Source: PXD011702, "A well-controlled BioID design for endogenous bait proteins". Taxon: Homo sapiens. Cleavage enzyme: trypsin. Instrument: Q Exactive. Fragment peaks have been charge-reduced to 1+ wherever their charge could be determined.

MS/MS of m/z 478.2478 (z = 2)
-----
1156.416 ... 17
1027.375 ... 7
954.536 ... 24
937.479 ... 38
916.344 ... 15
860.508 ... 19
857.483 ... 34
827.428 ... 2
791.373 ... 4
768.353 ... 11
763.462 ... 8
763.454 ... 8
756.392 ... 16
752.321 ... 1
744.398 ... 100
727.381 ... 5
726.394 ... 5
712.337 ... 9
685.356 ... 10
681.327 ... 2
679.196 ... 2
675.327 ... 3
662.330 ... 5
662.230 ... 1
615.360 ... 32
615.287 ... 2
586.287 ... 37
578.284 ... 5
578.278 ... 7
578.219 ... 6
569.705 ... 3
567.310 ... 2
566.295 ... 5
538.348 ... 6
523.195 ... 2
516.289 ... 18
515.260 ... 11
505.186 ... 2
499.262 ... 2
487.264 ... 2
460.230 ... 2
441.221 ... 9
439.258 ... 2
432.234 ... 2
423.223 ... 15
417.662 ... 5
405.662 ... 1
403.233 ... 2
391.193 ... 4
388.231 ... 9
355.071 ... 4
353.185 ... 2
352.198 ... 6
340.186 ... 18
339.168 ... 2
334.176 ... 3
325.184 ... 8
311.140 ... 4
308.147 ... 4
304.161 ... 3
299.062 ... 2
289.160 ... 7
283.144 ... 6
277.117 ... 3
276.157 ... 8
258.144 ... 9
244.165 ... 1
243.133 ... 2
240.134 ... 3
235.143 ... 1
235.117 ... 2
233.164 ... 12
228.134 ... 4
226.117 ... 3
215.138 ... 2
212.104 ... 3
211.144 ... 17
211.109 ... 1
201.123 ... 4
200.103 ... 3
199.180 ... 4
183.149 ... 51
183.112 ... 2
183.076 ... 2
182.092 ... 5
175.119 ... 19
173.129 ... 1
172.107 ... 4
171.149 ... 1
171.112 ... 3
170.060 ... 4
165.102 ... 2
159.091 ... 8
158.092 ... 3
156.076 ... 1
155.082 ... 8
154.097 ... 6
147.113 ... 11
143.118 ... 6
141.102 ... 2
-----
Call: QAAVYFEK - very high
Theoretical neutral mass: 954.4811 Da; Share of listed intensity explained: 18%; Bonds covered: 7 of 7; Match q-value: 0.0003; Source protein: Stress-induced-phosphoprotein 1 (STIP1, P31948); Position in protein: 265-272; Peptide ends: one end was not made by the enzyme; Order not fixed by the main ion series: none
Interpreted peaks: 586.29 y4, 756.39 y6, 423.22 y3, 515.26 b5-H2O, 147.11 y1, 685.36 y5, 258.14 y2-H2O, 276.16 y2, 352.20 b4-H2O, 662.33 b6-H2O, 182.09 b2-H2O, 172.11 a2, 791.37 b7-H2O, 334.18 y5-H2O++, 200.10 b2, 827.43 y7, 183.08 b2-NH3, 353.19 b4-NH3